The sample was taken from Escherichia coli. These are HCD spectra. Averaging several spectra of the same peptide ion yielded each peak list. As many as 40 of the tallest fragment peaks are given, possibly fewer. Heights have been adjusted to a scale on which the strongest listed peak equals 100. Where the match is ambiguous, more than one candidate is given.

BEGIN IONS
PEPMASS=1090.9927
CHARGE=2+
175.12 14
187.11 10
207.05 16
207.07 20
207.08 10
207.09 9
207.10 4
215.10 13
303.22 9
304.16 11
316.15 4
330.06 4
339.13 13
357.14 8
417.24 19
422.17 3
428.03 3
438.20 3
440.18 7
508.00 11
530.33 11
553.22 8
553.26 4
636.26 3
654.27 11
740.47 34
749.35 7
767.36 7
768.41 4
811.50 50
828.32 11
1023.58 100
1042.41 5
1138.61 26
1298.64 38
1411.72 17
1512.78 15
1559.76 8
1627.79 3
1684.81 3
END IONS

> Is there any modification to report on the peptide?
Yes. Present: phosphorylation on T4 and carbamidomethylation on C9.

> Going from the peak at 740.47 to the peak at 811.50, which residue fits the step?
The separation is 71.03, consistent with alanine (A) at residue mass 71.04.

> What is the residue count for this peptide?
19 amino acid residues.

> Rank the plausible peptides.
DVTT[+79.9663]GDTLC[+57.0215]DPDAPIILER
Confidence in the match: 90%
Alternatives: DVT[+79.9663]TGDTLC[+57.0215]DPDAPIILER (confidence 10%)
Same sequence; the site is what is uncertain.

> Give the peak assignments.
175.12	y1
187.11	a2
215.10	b2
304.16	y2
316.15	b3
417.24	y3
530.33	y4
740.47	y6
811.50	y7
1023.58	y9
1138.61	y10
1298.64	y11
1411.72	y12
1512.78	y13
1627.79	y14
1684.81	y15